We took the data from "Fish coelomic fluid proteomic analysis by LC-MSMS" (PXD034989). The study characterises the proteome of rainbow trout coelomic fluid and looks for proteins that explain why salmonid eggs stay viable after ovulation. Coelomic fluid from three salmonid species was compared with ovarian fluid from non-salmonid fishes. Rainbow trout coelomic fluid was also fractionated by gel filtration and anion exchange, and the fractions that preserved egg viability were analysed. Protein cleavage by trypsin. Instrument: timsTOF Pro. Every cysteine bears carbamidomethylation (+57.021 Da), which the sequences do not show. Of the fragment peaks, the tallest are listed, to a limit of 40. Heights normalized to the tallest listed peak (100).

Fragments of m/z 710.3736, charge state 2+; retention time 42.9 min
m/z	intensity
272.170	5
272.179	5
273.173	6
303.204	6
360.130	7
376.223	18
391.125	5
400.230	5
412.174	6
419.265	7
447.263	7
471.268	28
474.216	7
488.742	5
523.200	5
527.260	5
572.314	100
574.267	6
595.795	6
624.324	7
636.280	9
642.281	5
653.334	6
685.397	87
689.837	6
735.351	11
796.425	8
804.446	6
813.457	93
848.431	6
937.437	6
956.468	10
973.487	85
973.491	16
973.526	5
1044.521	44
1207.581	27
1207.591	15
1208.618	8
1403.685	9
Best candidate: VLYACQLTAQPR, probability 99%
Theoretical neutral mass: 1418.7340 Da
Precursor error: -1.0 ppm
Explained intensity: 75%
Bonds covered: 9 of 11
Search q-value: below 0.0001
Order not fixed by the main ion series: V1-L2, P11-R12
Marked peaks:
y2 +PR	272.170
y3 +Q	400.230
y4 +A	471.268
y5 +T	572.314
y6 +L	685.397
y7 +Q	813.457
y8 +C	973.487
y9 +A	1044.521
y10 +Y	1207.591
b3 +VLY	376.223
b4 +A	447.263
b6 +CQ	735.351
b7 +L	848.431
y7-17	796.425
y8-17	956.468
a4	419.265
internal YACQ	523.200